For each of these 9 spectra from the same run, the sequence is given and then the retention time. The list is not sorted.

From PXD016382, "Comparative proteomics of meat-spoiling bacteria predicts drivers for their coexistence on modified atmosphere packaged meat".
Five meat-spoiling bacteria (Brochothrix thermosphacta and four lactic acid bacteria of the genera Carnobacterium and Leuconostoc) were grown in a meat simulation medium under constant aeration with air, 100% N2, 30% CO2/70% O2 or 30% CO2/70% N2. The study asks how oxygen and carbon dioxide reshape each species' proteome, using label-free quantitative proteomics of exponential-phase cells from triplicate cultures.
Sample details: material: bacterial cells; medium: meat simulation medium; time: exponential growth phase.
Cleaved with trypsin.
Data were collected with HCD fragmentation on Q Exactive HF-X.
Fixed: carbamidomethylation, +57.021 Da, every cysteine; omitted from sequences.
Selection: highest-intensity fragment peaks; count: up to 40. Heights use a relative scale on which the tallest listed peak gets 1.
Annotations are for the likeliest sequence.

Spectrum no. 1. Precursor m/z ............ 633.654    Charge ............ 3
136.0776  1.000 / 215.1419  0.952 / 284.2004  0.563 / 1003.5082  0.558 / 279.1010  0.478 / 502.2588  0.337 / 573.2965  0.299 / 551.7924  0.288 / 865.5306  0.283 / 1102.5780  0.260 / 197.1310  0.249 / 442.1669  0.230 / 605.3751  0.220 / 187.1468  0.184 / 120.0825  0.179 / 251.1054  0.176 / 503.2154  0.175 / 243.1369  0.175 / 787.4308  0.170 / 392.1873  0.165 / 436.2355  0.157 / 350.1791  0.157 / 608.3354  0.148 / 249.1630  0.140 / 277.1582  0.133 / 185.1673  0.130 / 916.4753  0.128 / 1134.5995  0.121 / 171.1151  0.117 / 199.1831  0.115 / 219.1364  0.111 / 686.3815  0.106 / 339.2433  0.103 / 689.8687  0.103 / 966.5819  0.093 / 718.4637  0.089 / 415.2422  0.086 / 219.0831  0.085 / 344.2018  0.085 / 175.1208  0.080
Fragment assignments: y1 +R (175.1208); y3 +FN (436.2355); y4 +H (573.2965); y5 +I (686.3815); y6 +T (787.4308); y7 +E (916.4753); y8 +S (1003.5082); y8++ (502.2588); y9 +V (1102.5780); y9++ (551.7924); y10++ +L (608.3354); y11++ +Y (689.8687); b2 +EI (243.1369); b4-H2O (503.2154); a2 (215.1419); internal IY-CO (249.1630); internal YD-CO (251.1054); internal IY (277.1582); internal YD (279.1010); internal IYD (392.1873); internal YDY (442.1669); Imm-F (120.0825); Imm-Y (136.0776)
Candidates:
1. EIYDYLVSETIHFNR | secure, 99%
RT: 56.8 min

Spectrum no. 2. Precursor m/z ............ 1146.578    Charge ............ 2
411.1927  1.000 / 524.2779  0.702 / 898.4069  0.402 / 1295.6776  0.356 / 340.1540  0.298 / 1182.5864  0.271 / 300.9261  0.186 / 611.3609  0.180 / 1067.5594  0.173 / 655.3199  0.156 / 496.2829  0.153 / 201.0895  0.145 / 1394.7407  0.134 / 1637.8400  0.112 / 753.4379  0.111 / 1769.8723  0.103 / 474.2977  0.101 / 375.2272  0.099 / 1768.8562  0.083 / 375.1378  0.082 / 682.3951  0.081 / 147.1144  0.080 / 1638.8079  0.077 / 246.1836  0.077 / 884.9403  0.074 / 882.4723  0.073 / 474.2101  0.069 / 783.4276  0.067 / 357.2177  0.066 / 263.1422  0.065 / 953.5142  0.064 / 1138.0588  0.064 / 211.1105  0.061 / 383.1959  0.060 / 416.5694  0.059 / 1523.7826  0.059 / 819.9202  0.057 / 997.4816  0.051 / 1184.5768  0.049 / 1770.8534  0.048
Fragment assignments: y1 +K (147.1144); y2 +V (246.1836); y3 +E (375.2272); y4 +V (474.2977); y5 +H (611.3609); y6 +A (682.3951); y7 +A (753.4379); y8 +E (882.4723); y9 +A (953.5142); y10 +N (1067.5594); y11 +D (1182.5864); y12 +I (1295.6776); y13 +V (1394.7407); y14 +E (1523.7826); y15 +N (1637.8400); y16++ +M (884.9403); b2 +(pyro)-QV (211.1105); b3 +E (340.1540); b4 +A (411.1927); b5 +I (524.2779); b6 +M (655.3199); b8 +NE (898.4069); b9 +V (997.4816); y3-H2O (357.2177); a4 (383.1959); a5 (496.2829); prec-NH3++ (1138.0588); internal EA (201.0895); internal MNE (375.1378); internal MNEV (474.2101)
Candidates:
1. (pyro)-QVEAIMNEVIDNAEAAHVEVK | secure, 99%
RT: 67.3 min

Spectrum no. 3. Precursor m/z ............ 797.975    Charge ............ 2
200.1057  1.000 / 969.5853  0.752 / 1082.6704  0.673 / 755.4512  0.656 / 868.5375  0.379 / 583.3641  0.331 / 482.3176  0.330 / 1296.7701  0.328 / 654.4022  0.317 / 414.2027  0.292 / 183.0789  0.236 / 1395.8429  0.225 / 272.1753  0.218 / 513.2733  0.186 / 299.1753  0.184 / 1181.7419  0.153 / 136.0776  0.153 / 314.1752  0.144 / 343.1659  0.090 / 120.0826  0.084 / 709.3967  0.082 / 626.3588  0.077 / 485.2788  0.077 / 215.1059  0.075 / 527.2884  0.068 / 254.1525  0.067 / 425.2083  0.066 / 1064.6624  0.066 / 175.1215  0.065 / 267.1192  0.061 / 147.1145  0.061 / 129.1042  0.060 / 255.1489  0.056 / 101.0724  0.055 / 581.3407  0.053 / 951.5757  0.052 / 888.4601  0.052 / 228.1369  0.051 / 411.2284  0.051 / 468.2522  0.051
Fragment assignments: y1 +R (175.1215); y2 +P (272.1753); y4 +PI (482.3176); y5 +T (583.3641); y6 +A (654.4022); y7 +T (755.4512); y8 +L (868.5375); y9 +T (969.5853); y10 +L (1082.6704); y11 +V (1181.7419); y12 +D (1296.7701); y13 +V (1395.8429); b2 +AQ (200.1057); b3 +V (299.1753); b4 +D (414.2027); b5 +V (513.2733); b6 +L (626.3588); y2-NH3 (255.1489); y9-H2O (951.5757); y10-H2O (1064.6624); b2-NH3 (183.0789); b7-H2O (709.3967); a5 (485.2788); internal VD (215.1059); internal QV (228.1369); internal VDV (314.1752); internal QVD (343.1659); Imm-Q (101.0724)
Candidates:
1. AQVDVLTLTATPIPR | secure, 99%
RT: 55.9 min

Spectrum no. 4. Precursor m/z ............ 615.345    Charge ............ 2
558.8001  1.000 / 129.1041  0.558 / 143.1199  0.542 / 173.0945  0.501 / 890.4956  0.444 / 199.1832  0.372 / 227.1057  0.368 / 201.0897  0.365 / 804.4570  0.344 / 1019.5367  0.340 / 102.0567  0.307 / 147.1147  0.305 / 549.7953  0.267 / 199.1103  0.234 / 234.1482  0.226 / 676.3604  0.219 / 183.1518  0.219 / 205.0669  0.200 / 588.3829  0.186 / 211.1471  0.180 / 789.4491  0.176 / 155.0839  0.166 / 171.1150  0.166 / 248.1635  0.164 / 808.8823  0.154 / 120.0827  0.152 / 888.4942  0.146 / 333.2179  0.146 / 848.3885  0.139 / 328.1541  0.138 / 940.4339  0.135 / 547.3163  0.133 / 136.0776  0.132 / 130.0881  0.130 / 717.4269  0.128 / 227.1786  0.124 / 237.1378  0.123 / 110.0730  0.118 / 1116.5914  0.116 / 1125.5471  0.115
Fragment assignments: y1 +K (147.1147); y2 +S (234.1482); y3 +V (333.2179); y5 +VD (547.3163); y6 +E (676.3604); y7 +I (789.4491); y8 +T (890.4956); y9 +E (1019.5367); y10 +P (1116.5914); y10++ (558.8001); b2 +LP (211.1471); y1-H2O (129.1041); y1-NH3 (130.0881); y10-H2O++ (549.7953); a2 (183.1518); internal PET (328.1541); Imm-E (102.0567)
Candidates:
1. LPETIEVDVSK | secure, 99%
RT: 44.5 min

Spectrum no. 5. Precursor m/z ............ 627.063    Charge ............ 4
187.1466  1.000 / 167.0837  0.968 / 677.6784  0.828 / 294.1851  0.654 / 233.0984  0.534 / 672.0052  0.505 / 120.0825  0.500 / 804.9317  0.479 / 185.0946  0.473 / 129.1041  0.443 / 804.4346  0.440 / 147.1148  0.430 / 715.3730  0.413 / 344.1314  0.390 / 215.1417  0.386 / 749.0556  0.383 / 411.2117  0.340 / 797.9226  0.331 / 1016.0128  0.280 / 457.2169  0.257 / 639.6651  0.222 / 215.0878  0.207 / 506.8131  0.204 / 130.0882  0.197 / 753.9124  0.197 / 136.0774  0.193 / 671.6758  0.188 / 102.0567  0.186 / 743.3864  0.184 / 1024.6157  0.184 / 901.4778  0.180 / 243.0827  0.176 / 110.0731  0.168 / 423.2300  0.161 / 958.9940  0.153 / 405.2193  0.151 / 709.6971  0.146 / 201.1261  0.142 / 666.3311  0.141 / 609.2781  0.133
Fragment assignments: y1 +K (147.1148); y2 +F (294.1851); y3 +E (423.2300); y12++ (753.9124); y13++ +T (804.4346); y15++ +GH (901.4778); y16++ +D (958.9940); y16+++ (639.6651); y17++ +N (1016.0128); y17+++ (677.6784); y18+++ +L (715.3730); y19+++ +T (749.0556); y1-H2O (129.1041); y1-NH3 (130.0882); y3-H2O (405.2193); b2-H2O (243.0827); b3-H2O (344.1314); b4-H2O (457.2169); a1 (102.0567); a2 (233.0984); internal TL-CO (187.1466); internal TL (215.1417); Imm-H (110.0731); Imm-F (120.0825); y13++ 13C (804.9317)
Candidates:
1. EMTLNDGHTFVRPDQILDEFK | secure, 99%
RT: 56.9 min

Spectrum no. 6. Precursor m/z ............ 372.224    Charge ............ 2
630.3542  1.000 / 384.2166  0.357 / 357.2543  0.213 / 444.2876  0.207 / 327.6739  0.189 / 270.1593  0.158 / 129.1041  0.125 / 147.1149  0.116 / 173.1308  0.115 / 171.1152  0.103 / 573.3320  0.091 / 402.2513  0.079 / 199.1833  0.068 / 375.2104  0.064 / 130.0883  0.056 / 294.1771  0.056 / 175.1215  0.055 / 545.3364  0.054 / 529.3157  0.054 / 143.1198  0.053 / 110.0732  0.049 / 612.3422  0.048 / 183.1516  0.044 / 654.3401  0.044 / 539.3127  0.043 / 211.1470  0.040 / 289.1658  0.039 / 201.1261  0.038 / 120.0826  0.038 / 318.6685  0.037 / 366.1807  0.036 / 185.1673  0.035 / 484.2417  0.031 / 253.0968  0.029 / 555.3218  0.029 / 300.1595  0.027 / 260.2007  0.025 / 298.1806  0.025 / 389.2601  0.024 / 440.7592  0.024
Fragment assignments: y1 +K (147.1149); y2 +I (260.2007); y3 +P (357.2543); y4 +S (444.2876); y5 +E (573.3320); y6 +G (630.3542); b2 +IG (171.1152); b3 +E (300.1595); b5 +SP (484.2417); y1-H2O (129.1041); y1-NH3 (130.0883); y5-H2O (555.3218); y6-H2O (612.3422); a2 (143.1198); internal PI-CO (183.1516); internal PI (211.1470); internal SPI (298.1806)
Candidates:
1. IGESPIK | secure, 99%
RT: 30.4 min

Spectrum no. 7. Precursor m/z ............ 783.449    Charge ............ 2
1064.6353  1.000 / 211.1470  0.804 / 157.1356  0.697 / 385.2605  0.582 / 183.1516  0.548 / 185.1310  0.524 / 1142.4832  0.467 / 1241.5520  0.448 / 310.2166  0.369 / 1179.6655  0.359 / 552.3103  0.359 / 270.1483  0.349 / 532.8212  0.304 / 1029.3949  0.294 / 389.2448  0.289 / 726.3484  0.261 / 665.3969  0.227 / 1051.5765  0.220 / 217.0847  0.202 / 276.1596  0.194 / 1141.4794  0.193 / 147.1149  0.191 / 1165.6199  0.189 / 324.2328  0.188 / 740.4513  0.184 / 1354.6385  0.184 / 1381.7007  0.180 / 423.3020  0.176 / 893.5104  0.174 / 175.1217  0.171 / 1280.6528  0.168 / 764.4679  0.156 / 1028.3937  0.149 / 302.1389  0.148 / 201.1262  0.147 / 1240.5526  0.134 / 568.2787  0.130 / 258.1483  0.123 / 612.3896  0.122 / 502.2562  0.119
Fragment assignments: y1 +R (175.1217); y3 +PI (385.2605); y5 +NI (612.3896); y6 +Q (740.4513); y9 +PNL (1064.6353); y9++ (532.8212); y10 +D (1179.6655); b2 +LS (201.1262); b5 +SVD (502.2562); b3-H2O (270.1483); internal SVD (302.1389); internal IPI (324.2328)
Candidates:
1. LSSVDPNLQNIPIR | secure, 99%
Likely co-fragmented peptide: ALTDNGTEVLYLEK (2+), giving y1 (147.1149); b2 (185.1310); y2 (276.1596); y3 (389.2448); y4 (552.3103); y5 (665.3969); y6 (764.4679); y7 (893.5104); y9 (1051.5765); y10 (1165.6199); y11 (1280.6528); y12 (1381.7007)
RT: 49.8 min

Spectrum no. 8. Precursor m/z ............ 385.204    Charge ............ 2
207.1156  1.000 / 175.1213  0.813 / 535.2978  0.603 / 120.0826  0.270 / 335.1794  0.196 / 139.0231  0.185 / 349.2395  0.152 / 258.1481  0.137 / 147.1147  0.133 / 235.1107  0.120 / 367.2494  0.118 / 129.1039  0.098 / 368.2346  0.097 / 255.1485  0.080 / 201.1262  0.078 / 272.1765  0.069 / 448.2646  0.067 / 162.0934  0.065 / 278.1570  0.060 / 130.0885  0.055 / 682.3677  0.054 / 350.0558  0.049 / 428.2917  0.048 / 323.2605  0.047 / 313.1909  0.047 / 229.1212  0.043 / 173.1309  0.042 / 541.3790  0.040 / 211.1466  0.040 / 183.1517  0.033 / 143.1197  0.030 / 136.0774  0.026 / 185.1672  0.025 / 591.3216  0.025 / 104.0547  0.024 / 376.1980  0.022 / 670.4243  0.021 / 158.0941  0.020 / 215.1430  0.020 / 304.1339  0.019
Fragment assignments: y1 +K (147.1147); y2 +M (278.1570); y3 +G (335.1794); y4 +L (448.2646); y5 +S (535.2978); y6 +F (682.3677); b2 +SF (235.1107); y1-H2O (129.1039); y1-NH3 (130.0885); b3-H2O (304.1339); a2 (207.1156); prec-H2O++ (376.1980); internal SL-CO (173.1309); internal SL (201.1262); internal SLG (258.1481); Imm-M (104.0547); Imm-F (120.0826)
Candidates:
1. SFSLGMK | secure, 99%
RT: 42.3 min

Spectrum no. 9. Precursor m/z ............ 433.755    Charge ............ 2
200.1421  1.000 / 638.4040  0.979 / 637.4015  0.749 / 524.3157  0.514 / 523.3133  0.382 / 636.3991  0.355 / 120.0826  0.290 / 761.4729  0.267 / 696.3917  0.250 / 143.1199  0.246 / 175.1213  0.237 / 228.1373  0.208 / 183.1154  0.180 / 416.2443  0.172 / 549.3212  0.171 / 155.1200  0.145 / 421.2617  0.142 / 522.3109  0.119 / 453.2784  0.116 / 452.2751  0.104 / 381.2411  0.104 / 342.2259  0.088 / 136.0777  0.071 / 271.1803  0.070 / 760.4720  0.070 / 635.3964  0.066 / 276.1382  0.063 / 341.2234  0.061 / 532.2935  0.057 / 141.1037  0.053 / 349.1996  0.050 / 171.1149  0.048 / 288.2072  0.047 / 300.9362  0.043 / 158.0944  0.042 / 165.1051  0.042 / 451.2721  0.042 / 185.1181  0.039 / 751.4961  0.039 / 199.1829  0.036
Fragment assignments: y1 +R (175.1213); y3 +FV (421.2617); y4 +Q (549.3212); y5 +F (696.3917); b2 +GL (171.1149); y1-NH3 (158.0944); y4-NH3 (532.2935); a2 (143.1199); Imm-F (120.0826)
Candidates:
1. GLFQFVR | secure, 98%
RT: 53.7 min